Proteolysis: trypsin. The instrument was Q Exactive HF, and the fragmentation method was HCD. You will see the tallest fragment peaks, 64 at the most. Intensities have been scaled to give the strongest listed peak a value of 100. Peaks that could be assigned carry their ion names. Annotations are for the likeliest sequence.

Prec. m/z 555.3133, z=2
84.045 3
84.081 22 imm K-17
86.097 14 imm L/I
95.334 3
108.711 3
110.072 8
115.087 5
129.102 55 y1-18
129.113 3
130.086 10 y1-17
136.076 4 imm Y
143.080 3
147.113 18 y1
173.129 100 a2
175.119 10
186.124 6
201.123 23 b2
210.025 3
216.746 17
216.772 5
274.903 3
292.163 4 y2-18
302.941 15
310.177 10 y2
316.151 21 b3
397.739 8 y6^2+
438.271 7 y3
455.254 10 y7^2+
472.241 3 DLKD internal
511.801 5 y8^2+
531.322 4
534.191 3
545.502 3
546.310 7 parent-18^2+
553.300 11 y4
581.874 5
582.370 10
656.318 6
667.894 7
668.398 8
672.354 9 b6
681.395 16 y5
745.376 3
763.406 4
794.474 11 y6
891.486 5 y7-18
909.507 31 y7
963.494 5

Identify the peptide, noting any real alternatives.
SIDLKDKYK (99%)

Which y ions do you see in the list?
y1, y2, y3, y4, y5, y6, y7 and y8.

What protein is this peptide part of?
60 kDa heat shock protein, mitochondrial (HSPD1, P10809), residues 83 to 91.

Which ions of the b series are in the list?
b2, b3 and b6.